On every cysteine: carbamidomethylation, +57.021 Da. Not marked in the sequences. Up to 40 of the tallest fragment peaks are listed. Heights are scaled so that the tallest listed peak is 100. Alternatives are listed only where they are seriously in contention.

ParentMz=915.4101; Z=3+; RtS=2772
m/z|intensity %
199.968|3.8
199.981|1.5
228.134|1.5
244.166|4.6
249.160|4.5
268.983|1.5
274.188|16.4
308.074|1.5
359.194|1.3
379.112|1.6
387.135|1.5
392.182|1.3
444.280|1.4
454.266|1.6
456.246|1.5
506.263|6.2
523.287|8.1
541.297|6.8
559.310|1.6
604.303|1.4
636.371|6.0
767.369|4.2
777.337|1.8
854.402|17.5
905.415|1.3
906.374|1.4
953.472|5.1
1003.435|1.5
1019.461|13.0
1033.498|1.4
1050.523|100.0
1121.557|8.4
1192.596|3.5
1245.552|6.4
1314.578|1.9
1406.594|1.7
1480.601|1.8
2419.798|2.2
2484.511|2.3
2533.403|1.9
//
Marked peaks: a2 at 249.160 | y2 at 274.188 | int(CM[+15.9949]) at 308.074 | int(CM[+15.9949]A) at 379.112 | int(PEC) at 387.135 | b3 at 392.182 | y5 at 604.303 | y6 at 767.369 | y7 at 854.402 | b7 at 905.415 | y8 at 953.472 | b8 at 1019.461 | y9-NH3 at 1033.498 | y9 at 1050.523 | y10 at 1121.557 | y11 at 1192.596 | b10 at 1245.552
Putative peptide: LYDYVHNNPECM[+15.9949]AAPVSYTNDVR
Confidence: confident
Elemental formula: C118H174N32O40S2 | Calculated mass: 2743.2007 Da | Mass error: +2.8 ppm | Matched intensity: 75% | Cleavages seen: 12 of 22 | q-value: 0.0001 | Measured neutral mass: 2743.208 Da

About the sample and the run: Digestion protease: trypsin. The peptides were measured on Q Exactive.